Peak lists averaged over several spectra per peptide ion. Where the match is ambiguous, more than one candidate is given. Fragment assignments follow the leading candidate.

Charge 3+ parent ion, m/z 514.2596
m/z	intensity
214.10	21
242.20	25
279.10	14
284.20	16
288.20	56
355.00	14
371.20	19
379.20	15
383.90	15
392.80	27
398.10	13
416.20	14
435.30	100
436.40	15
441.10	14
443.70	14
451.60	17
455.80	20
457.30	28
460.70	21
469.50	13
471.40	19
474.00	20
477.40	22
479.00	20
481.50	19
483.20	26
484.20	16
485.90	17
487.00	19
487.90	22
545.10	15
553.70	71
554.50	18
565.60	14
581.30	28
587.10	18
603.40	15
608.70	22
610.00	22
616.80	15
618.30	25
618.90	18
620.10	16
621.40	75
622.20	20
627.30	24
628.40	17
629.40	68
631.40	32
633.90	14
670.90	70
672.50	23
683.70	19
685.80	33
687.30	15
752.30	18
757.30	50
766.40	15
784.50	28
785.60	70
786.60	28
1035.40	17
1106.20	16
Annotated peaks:
mz,ion
288.20,y2
435.30,y3
621.40,y5
784.50,y6
392.80,y6++
457.30,y7++
629.40,y10++
685.80,y11++
284.20,b3
371.20,b4
757.30,b7
379.20,b7++
460.70,b8++
1035.40,b9
553.70,b10++
627.30,b11++
618.30,b11-H2O++
436.40,y3 M+1
Interpretation: GLISQEEYDAFIR
Reliability: 0.99
Also possible: none
Modified residues: none | Theoretical neutral mass: 1539.7569 Da | Intensity explained: 42% | Protein match: Probable 5-methyltetrahydropteroyltriglutamate--homocysteine methyltransferase (met26, Q9UT19) | Location: 461-473

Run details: Sample organism: Schizosaccharomyces pombe. These are CID spectra. Expect fragment mass errors of up to 0.5 m/z.